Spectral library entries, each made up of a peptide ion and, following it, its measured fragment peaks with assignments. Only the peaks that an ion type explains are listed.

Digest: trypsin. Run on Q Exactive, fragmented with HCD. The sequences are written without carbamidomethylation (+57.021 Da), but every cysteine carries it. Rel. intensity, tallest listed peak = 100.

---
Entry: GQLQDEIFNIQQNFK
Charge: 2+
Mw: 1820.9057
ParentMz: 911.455
data:
  186.09: 100  # b2
  1038.54: 62  # y8
  120.08: 46  # immonium F
  129.10: 39  # y1-H2O
  299.17: 37  # b3
  169.06: 37  # b2-NH3
  664.34: 33  # y5
  147.11: 31  # y1
  242.15: 27  # internal QL
  891.46: 27  # y7
  519.26: 26  # y4-NH3
  647.32: 23  # y5-NH3
  130.09: 22  # y1-NH3
  294.18: 21  # y2
  1395.68: 20  # y11
  536.28: 19  # y4
  408.22: 19  # y3
  357.18: 18  # internal LQD
  1151.62: 18  # y9
  777.43: 18  # y6
  375.20: 16  # internal IFN
  358.16: 15  # internal DEI
  373.14: 13  # internal QDE
  486.22: 12  # internal LQDE
  244.09: 12  # internal QD
Match probability: 90%